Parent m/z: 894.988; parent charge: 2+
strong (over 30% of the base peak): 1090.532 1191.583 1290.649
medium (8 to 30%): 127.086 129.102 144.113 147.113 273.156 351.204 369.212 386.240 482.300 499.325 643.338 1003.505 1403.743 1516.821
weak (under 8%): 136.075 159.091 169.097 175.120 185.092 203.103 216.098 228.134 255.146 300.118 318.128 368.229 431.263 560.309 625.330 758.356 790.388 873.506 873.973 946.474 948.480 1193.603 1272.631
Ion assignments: 147.113 is y1 +K, 431.263 is y4 +NAV, 560.309 is y5 +E, 946.474 is y9, 1003.505 is y10 +G, 1090.532 is y11 +S, 1191.583 is y12 +T, 1290.649 is y13 +V, 1403.743 is y14 +L, 1516.821 is y15 +L, 273.156 is b2 +K[Carbamyl]T, 386.240 is b3 +L, 499.325 is b4 +L, 129.102 is y1-18, 1272.631 is y13-18, 255.146 is b2-18, 368.229 is b3-18, 369.212 is b3-17, 482.300 is b4-17, 144.113 is a1
Likeliest peptide: K[Carbamyl]TLLVTSGSEAVENAVK
Match confidence: 90%
PTMs: carbamylation on K1
Chemical formula: C76H133N21O28
Share of listed intensity explained: 71%
From protein: 5-aminovalerate aminotransferase DavT (davT, Q9I6M4)
Location: 105-121
Neutral mass: 1787.961 Da
Residues the ladder does not order: K1-T2, S9-V12, N14-V16

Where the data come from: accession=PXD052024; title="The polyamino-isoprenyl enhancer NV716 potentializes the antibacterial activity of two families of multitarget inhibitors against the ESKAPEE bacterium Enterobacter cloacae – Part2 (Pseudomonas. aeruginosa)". Sample organism: Pseudomonas aeruginosa BWHPSA046. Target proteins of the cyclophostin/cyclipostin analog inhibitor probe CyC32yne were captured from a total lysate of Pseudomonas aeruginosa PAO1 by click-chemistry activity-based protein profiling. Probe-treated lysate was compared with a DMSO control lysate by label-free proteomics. Sample details: strain: PAO1; material: total cell lysate; extract: streptavidin enrichment of desthiobiotin-clicked proteins. The proteins underwent trypsin digestion. Instrument = Q Exactive Plus. Peaks come from MaxQuant's processed lists, in which most multiply charged fragments are given as 1+.